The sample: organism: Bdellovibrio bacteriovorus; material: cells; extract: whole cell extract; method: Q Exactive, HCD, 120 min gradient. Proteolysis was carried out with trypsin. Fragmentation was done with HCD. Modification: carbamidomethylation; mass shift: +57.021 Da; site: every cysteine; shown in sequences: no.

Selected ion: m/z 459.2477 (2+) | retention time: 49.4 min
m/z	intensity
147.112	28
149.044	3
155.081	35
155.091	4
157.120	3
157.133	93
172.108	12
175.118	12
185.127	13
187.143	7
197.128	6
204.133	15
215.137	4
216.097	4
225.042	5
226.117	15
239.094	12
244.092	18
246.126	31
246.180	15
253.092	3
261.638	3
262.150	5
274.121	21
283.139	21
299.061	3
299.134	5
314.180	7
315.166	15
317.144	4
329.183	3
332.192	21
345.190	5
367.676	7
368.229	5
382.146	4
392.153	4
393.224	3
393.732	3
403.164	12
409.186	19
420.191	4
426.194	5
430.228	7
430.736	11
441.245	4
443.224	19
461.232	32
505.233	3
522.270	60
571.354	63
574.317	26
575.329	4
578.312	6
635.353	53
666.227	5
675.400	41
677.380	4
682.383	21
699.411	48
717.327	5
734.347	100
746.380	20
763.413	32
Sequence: GPQIIM(ox)SR, probability 0.99
PTMs: oxidation on M6 | Elemental formula: C38H68N12O12S | Monoisotopic mass: 916.4800 Da | Error: +0.9 ppm | Explained intensity: 36% | Cleavages seen: 7 of 7 | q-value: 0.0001 | From protein: Transcription termination/antitermination protein NusA (nusA, A0A150WBV4) | Protein positions: 197-204 | Residues whose order the peaks leave open: none
Interpreted peaks:
* 155.081 = b2
* 175.118 = y1
* 261.638 = y4++
* 262.150 = y2
* 283.139 = b3
* 345.190 = y3-CH4SO
* 409.186 = y3
* 430.736 = y7++
* 522.270 = y4
* 571.354 = y5-CH4SO
* 635.353 = y5
* 699.411 = y6-CH4SO
* 746.380 = y6-NH3
* 763.413 = y6